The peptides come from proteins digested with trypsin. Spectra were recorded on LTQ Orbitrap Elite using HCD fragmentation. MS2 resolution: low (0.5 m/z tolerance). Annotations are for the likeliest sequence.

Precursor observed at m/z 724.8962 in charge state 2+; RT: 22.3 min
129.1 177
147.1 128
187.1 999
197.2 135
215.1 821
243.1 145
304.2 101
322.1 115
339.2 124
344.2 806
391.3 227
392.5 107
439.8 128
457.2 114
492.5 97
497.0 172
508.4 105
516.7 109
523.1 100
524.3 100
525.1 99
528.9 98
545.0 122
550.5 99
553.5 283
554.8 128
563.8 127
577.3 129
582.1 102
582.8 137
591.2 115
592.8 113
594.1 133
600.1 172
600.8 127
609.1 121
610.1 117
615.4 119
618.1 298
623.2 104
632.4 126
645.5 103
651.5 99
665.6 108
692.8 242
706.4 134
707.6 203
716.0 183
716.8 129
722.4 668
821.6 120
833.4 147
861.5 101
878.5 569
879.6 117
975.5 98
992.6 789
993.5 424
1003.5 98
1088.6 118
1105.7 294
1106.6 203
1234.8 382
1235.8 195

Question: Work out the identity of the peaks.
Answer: {"147.1": "y1", "722.4": "y6", "821.6": "y7", "878.5": "y8", "439.8": "y8^2", "992.6": "y9", "497.0": "y9^2", "1105.7": "y10", "553.5": "y10^2", "1234.8": "y11", "618.1": "y11^2", "215.1": "b2", "344.2": "b3", "129.1": "y1-H2O", "861.5": "y8-NH3", "1088.6": "y10-NH3", "197.2": "b2-H2O", "187.1": "a2", "716.0": "precursor-H2O^2", "879.6": "y8 iso1", "993.5": "y9 iso1", "1106.6": "y10 iso1", "1235.8": "y11 iso1"}

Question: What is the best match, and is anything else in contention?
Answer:
- TLEINGVGYRAQK, probability 0.99

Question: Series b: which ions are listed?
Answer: b2 and b3.

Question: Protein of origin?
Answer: Large ribosomal subunit protein uL6 (rplF, B8I7Z4, Ruminiclostridium cellulolyticum), residues 87 to 99.

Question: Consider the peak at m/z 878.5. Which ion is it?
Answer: Identity of m/z 878.5: y8 - the last 8 residues (GVGYRAQK), charge 1+.

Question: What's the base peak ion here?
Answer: At m/z 187.1 the ion is a2, which denotes the first 2 residues (TL), charge 1+, minus CO.